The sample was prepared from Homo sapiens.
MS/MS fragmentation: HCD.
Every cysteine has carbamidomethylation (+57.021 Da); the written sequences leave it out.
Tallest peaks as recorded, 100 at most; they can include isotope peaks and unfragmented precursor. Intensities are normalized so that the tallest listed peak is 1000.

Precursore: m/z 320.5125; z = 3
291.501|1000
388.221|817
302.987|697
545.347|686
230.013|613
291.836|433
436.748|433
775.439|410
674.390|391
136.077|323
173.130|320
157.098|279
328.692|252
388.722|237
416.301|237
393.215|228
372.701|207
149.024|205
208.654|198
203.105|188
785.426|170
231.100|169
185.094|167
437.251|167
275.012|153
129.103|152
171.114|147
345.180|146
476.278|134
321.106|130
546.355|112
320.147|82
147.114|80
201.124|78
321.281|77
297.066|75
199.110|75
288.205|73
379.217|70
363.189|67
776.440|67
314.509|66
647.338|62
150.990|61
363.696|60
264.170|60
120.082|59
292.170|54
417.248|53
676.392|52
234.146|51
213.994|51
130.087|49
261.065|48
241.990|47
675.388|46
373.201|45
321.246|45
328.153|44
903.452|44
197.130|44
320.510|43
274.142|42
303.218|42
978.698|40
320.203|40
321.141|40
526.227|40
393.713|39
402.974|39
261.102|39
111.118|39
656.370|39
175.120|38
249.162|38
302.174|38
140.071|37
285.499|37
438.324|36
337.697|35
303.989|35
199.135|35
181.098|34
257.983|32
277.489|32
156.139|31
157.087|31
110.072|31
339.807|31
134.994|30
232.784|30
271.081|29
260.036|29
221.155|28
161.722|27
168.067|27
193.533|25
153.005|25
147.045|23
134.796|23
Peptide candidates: {"SPTEEKIR": 0.99}
Mods: none
Calculated mass: 958.5084 Da
Share of listed intensity explained: 50%
Protein: Heterogeneous nuclear ribonucleoprotein A/B (HNRNPAB, Q99729)
Organism: Homo sapiens
Neutral mass: 958.516 Da
Residues whose order the peaks leave open: none
What each peak is:
175.120 y1
288.205 y2
416.301 y3
208.654 y3++
545.347 y4
674.390 y5
337.697 y5++
775.439 y6
388.221 y6++
436.748 y7++
291.501 y7+++
185.094 b2
264.170 y4-H2O++
656.370 y5-H2O
328.692 y5-H2O++
379.217 y6-H2O++
328.153 b6-NH3++
157.098 a2
314.509 prec-H2O+++
320.510 prec+++
291.836 y7+++ isotope
292.170 y7+++ 2nd isotope
388.722 y6++ isotope
437.251 y7++ isotope
546.355 y4 isotope
675.388 y5 isotope
776.440 y6 isotope